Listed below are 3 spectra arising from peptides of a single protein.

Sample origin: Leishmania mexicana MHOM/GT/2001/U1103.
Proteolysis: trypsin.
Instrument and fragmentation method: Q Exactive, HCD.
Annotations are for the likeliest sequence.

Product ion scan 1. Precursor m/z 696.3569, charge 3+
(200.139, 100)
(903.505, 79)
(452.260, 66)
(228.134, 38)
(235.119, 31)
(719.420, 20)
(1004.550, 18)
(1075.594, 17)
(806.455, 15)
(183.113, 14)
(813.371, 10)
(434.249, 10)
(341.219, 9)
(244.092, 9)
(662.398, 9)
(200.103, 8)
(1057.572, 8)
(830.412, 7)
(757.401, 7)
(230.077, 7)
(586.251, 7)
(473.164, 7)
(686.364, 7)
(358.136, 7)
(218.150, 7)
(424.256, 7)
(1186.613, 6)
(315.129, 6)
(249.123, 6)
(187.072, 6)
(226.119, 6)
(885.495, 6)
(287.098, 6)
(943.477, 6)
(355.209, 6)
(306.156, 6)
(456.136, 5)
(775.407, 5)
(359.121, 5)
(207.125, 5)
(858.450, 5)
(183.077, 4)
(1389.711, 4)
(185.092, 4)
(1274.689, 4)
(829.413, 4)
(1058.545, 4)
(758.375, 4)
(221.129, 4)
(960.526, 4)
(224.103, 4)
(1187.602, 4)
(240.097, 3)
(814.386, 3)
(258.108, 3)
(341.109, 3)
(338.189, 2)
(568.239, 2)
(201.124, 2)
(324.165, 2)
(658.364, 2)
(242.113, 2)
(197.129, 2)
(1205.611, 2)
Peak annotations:
y2+: 218.150
y3+: 355.209
y4+: 452.260
y6+: 662.398
y7+: 719.420
y8+: 806.455
y9+: 903.505
y10+: 1004.550
y11+: 1075.594
y13+: 1274.689
y14+: 1389.711
b2+: 228.134
b3+: 341.219
b8+: 813.371
y2-NH3+: 201.124
y4-H2O+: 434.249
y9-H2O+: 885.495
y11-H2O+: 1057.572
y12-NH3+: 1186.613
a2+: 200.139
int PS: 185.092
int AD: 187.072
int AQ: 200.103
int PH-CO: 207.125
int PSG-H2O: 224.103
int ND: 230.077
int PH: 235.119
int PSG: 242.113
int DGA: 244.092
int ADA: 258.108
int NDG: 287.098
int PHA: 306.156
int DAQ: 315.129
int NDGA: 358.136
int DGAD: 359.121
Peptide: NILNDGADAQATPSGPLPHAK (confident)

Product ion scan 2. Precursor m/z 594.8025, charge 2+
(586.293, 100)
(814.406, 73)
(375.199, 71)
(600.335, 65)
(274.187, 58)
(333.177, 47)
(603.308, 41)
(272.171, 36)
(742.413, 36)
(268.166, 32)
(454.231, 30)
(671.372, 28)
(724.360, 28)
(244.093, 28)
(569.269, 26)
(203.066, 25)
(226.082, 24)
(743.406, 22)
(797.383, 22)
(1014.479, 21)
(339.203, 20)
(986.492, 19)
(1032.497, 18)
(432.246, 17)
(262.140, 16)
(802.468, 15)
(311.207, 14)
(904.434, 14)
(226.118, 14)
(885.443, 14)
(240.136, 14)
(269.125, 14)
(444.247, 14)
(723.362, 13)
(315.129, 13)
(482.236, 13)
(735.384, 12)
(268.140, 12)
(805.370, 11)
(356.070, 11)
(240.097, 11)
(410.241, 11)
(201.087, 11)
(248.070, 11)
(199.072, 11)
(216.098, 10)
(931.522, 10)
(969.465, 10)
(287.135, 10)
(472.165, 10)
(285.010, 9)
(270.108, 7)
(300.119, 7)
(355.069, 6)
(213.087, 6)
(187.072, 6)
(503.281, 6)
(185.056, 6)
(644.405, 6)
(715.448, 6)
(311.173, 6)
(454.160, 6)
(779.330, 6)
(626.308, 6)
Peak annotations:
y3+: 375.199
y5+: 603.308
y7+: 805.370
y8+: 904.434
y9+: 1032.497
b5+: 586.293
b7+: 814.406
b8+: 885.443
b9+: 1014.479
y2-NH3+: 287.135
b2-NH3+: 268.140
b5-NH3+: 569.269
b7-NH3+: 797.383
a9+: 986.492
Peptide: RQVSDLDAER (confident)
Probably co-isolated: SDNEAAPAVADK [z=2] - b2+ 203.066, y2+ 262.140, y3+ 333.177, y4+ 432.246, y5+ 503.281, y6+ 600.335, y7+ 671.372, y8+ 742.413

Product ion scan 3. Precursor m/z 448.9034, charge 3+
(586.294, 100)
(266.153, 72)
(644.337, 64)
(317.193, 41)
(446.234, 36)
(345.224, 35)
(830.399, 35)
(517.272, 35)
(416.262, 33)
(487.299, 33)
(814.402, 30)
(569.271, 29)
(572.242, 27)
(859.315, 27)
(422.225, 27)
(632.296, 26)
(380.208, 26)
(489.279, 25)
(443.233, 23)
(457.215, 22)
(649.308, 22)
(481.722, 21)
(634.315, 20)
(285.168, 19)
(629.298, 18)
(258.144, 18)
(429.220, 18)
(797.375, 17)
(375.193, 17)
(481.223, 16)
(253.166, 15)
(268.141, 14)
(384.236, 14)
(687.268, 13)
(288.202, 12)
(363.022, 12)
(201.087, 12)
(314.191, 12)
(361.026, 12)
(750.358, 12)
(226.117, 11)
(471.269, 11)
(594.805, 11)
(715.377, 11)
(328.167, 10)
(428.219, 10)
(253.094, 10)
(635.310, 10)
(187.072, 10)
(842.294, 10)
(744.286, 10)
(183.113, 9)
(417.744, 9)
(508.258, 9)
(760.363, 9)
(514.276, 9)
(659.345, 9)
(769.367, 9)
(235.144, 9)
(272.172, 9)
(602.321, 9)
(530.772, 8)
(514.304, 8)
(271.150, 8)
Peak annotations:
y4++: 266.153
y6++: 380.208
y9++: 530.772
y10++: 594.805
b2+: 285.168
b3+: 384.236
b4+: 471.269
b5+: 586.294
b7+: 814.402
b8++: 443.233
y2-NH3+: 314.191
y4-NH3+: 514.276
y5-NH3+: 629.298
b2-NH3+: 268.141
b5-NH3+: 569.271
b7-NH3+: 797.375
Peptide: RQVSDLDAERR (confident)

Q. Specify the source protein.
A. Uncharacterized protein (LMXM_34_0200, E9B5Q8).